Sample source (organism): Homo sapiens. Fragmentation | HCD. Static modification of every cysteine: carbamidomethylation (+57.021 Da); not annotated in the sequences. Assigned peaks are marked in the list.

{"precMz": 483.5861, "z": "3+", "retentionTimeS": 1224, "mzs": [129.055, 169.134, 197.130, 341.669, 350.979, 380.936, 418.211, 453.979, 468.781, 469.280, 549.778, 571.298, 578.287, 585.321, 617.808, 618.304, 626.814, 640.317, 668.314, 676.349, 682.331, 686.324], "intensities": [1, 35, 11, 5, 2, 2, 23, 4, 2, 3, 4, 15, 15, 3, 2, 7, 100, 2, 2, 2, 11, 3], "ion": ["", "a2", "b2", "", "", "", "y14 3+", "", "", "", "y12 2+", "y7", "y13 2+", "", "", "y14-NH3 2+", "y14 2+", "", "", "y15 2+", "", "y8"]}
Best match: PVPGGQARN[Deamidated]GAGGGPR
Reliability: good
Mods: deamidation on N9
Formula: C59H97N23O20
Monoisotopic mass: 1447.7280 Da
Bonds covered: 6 of 15
Protein match: Sphingomyelin phosphodiesterase 3 (SMPD3, Q9NY59)
Residues: 261-276
Organism: Homo sapiens
Residues whose order the peaks leave open: G5-R8, G10-R16